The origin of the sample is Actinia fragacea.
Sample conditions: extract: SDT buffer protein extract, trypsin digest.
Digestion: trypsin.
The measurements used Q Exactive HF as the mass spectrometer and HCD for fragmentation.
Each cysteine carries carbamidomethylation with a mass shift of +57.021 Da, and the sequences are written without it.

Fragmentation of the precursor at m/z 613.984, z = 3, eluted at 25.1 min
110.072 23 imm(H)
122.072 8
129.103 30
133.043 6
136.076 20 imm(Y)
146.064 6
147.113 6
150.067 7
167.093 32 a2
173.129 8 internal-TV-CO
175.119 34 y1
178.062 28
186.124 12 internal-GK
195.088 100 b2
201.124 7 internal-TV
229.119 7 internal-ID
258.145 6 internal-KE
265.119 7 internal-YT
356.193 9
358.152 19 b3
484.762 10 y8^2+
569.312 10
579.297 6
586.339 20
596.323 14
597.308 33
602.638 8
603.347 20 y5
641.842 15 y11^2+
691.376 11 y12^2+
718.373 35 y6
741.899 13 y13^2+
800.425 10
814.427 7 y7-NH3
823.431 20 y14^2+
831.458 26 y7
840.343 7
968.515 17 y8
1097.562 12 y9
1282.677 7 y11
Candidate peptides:
1. GHYTVGKEHIDTVLDR	very high, 99%
Mods: none; Chemical formula: C80H126N24O26; Monoisotopic mass: 1838.9275 Da; Matched intensity: 69%; Precursor neutral mass: 1838.930 Da; Order not shown by the fragments: G1-H2, G6-K7, T12-D15